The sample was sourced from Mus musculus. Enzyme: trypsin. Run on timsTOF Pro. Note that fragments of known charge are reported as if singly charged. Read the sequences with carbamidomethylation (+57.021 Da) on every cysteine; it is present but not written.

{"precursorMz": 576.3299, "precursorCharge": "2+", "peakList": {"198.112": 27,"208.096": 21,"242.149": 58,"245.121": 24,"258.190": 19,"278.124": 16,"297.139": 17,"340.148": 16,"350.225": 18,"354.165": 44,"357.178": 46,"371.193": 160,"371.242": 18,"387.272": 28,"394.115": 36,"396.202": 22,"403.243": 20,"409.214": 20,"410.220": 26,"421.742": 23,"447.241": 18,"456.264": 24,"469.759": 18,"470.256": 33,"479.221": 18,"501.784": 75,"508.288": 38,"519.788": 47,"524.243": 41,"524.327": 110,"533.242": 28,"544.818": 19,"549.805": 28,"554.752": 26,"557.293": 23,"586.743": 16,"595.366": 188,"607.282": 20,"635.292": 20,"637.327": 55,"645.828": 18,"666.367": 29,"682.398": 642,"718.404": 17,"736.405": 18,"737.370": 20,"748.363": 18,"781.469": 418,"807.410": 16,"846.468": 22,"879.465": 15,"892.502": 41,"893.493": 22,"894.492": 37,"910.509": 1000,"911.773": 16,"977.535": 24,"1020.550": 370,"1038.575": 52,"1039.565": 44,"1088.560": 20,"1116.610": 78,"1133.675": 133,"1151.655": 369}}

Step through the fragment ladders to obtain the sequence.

The neutral mass of the precursor (m/z 576.3299, 2+) is 1150.645 Da.

Beginning at water plus a proton (19.018), read the y ions from the C-terminus:
y(n) 387.272: +368.254 = residues left unassigned
y(n) 524.327: +137.055 = H
y(n) 595.366: +71.039 = A
y(n) 682.398: +87.032 = S
y(n) 781.469: +99.071 = V
y(n) 910.509: +129.040 = E
y(n) 1038.575: +128.066 = Q
Delta (MH+ - last y): 113.08 = L/I

The b series is read from the N-terminus and starts from a proton (1.007):
b2 242.149: +241.142 = a gap that may be L/I + Q (this step gives no order)
b3 371.193: +129.044 = E
b4 470.256: +99.063 = V
b5 557.293: +87.037 = S
b(n) 977.535: +420.242 = residues left unassigned
MH+ - H2O - last b ion: 156.11 = R

Between the cleavages of b 977.535 and y 387.272, by the precursor mass: 212.15 = a gap that may be L/I + V (this step gives no order)

Together the steps give LQEVSAH(212.15 Da)R, with each open stretch written as its mass. Leu and Ile weigh the same, so both are written L.

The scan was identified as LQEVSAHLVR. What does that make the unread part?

212.15: LV, 212.152 by calculation
The peptide's calculated mass is 1150.646 Da.

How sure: 99%
Peak assignments: {"y3+ +LVR": 387.272, "y4+ +H": 524.327, "y5+ +A": 595.366, "y6+ +S": 682.398, "y7+ +V": 781.469, "y8+ +E": 910.509, "y9+ +Q": 1038.575, "y9++": 519.788, "b2+ +LQ": 242.149, "b3+ +E": 371.193, "b4+ +V": 470.256, "b5+ +S": 557.293, "b9+": 977.535, "y8-H2O+": 892.502, "y8-NH3+": 893.493, "y8-NH3++": 447.241, "y9-H2O+": 1020.550, "b3-NH3+": 354.165, "b7-NH3+": 748.363, "precursor+": 1151.655, "internal-QEV": 357.178}